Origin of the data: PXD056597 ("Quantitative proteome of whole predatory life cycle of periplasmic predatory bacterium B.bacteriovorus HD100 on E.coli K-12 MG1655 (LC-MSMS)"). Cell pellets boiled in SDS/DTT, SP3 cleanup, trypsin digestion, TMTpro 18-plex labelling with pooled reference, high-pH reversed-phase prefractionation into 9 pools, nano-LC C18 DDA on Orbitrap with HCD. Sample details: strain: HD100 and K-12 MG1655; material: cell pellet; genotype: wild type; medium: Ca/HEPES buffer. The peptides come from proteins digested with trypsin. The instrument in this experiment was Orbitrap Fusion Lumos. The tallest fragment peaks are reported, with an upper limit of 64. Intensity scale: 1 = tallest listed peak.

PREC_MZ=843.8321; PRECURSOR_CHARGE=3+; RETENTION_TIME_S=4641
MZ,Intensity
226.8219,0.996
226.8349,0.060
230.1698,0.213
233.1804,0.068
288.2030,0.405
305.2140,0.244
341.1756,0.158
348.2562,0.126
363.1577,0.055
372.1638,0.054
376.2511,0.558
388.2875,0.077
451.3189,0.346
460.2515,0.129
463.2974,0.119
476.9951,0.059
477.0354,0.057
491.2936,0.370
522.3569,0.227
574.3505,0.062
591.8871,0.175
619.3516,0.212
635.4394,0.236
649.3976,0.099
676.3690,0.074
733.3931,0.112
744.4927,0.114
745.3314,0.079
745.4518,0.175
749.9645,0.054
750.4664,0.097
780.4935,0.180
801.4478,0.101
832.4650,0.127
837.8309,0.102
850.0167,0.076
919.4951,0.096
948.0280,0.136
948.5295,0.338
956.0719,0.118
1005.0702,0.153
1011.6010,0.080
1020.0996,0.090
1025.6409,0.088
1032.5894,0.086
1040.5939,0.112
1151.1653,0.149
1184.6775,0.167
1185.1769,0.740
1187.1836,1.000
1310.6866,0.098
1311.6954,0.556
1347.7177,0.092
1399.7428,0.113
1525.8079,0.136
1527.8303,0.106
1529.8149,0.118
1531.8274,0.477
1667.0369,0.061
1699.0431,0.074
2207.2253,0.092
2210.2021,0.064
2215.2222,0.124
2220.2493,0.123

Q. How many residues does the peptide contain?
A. The peptide is 15 residues long.

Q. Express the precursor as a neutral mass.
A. It comes to 2528.474 Da, via (m/z − 1.00728) × 3.

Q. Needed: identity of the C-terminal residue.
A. It is lysine (K).

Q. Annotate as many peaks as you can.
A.
  451.3189 y1
  522.3569 y2
  635.4394 y3
  750.4664 y4
  591.8871 y5^2
  649.3976 y6^2
  956.0719 y13^2
  1020.0996 y14^2
  491.2936 b1
  619.3516 b2
  676.3690 b3
  733.3931 b4
  832.4650 b5
  919.4951 b6
  1347.7177 b10
  948.0280 b12^2
  463.2974 a1
  837.8309 parent-18^3
  305.2140 cleaved tag

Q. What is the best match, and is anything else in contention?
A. [+304.2071]-WQGGVSLSLDK[+304.2071]DIAK[+304.2071], confident
Probable co-eluting peptide: [+304.2071]-APTPVDVIEGDIR, charge 2, m/z 843.47; its peaks: y2 288.2030, y4 460.2515, b3 574.3505, y7 801.4478, y12 1310.6866